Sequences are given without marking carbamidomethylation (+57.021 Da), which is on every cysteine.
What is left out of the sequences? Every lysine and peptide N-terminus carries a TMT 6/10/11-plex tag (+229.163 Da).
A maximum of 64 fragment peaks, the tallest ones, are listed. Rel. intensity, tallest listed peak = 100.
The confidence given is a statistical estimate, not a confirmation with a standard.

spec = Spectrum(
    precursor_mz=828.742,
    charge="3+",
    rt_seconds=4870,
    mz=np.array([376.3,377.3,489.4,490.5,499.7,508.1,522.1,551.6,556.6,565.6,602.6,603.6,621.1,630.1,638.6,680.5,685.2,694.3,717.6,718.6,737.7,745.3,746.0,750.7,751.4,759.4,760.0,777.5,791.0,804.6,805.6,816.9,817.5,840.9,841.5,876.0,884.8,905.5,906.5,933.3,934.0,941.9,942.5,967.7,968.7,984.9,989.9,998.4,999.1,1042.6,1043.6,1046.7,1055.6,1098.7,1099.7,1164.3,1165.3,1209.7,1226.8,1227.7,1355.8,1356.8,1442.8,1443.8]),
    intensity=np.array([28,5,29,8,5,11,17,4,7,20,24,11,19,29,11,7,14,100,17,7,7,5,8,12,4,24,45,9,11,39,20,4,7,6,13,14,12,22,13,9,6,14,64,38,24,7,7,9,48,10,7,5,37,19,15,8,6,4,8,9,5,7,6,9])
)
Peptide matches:
1. CVCQQHSEQMYSDLIK - very strong
Intensity explained: 60% | Cleavages seen: 12 of 15 | Protein: CDK2-associated and cullin domain-containing protein 1 (CACUL1, Q86Y37) | Taxon: Homo sapiens | Observed mass: 2483.204 Da | Order taken from the database: C1-Q4
Marked peaks:
| m/z | ion |
|---|---|
| 376.3 | y1 |
| 377.3 | y1 isotope |
| 489.4 | y2 |
| 490.5 | y2 isotope |
| 522.1 | b6^2+ |
| 565.6 | b7^2+ |
| 602.6 | y3 |
| 603.6 | y3 isotope |
| 621.1 | b8-H2O^2+ |
| 630.1 | b8^2+ |
| 694.3 | b9^2+ |
| 717.6 | y4 |
| 718.6 | y4 isotope |
| 759.4 | b10^2+ or b4-H2O |
| 777.5 | b4 |
| 804.6 | y5 |
| 805.6 | y5 isotope |
| 840.9 | b11^2+ |
| 884.8 | b12^2+ |
| 905.5 | b5 |
| 906.5 | b5 isotope |
| 941.9 | b13^2+ |
| 967.7 | y6 |
| 968.7 | y6 isotope |
| 998.4 | b14^2+ or y14^2+ |
| 1042.6 | b6 |
| 1043.6 | b6 isotope |
| 1098.7 | y7 |
| 1099.7 | y7 isotope |
| 1209.7 | y8-NH3 |
| 1226.8 | y8 |
| 1355.8 | y9 |
| 1442.8 | y10 |

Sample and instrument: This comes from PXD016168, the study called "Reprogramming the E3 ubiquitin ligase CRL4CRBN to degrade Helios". The sample under study is from Homo sapiens. Conditions of this sample: run type: fraction series; strain: Jurkat; material: cells; health: T-cell acute lymphoblastic leukemia cell line; time: 4 hours; tmt channels: vehicle (DMSO) x3, ALV1 1 µM, ALV2 1 µM; fraction: 16. Protease used: trypsin. MS2 spectra: CID, acquired on Orbitrap Fusion Lumos. The fragment scans are low resolution (about ±0.5 m/z).